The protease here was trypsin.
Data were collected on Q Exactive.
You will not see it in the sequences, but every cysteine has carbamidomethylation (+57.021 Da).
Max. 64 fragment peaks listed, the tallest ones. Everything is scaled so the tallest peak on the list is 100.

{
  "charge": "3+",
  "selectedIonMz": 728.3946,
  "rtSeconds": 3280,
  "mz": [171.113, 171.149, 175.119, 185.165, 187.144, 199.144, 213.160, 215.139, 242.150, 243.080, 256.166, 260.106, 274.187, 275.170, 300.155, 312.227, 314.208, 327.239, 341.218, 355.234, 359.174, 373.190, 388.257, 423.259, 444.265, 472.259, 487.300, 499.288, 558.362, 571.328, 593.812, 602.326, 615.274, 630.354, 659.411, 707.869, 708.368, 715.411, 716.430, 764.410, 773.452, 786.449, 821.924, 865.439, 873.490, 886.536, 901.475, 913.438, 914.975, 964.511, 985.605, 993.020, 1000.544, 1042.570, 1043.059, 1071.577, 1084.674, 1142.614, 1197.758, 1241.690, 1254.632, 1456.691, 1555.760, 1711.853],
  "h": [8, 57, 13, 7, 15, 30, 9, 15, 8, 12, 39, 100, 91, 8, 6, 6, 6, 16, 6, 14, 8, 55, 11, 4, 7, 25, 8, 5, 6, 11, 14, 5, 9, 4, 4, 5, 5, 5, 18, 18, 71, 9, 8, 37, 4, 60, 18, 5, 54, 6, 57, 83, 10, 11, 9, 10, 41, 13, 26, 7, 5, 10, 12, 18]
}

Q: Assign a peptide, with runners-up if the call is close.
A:
1. VVGVVSDLLDAERAEQLDVR | 0.99

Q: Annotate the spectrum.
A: 175.119 y1, 274.187 y2, 630.354 y5, 593.812 y10^2+, 707.869 y12^2+, 764.410 y13^2+, 821.924 y14^2+, 865.439 y15^2+, 914.975 y16^2+, 964.511 y17^2+, 993.020 y18^2+, 199.144 b2, 256.166 b3, 355.234 b4, 1711.853 y15-H2O, 171.149 a2, 327.239 a4, 300.155 internal LDA, 708.368 y12^2+ iso1
Likely also present: MQIVVIGGTGLIGAK, charge 2, m/z 728.93; its peaks: 260.106 b2, 275.170 y3, 373.190 b3, 388.257 y4, 472.259 b4, 558.362 y6, 571.328 b5, 659.411 y7, 716.430 y8, 773.452 y9, 886.536 y10, 985.605 y11, 1084.674 y12, 1197.758 y13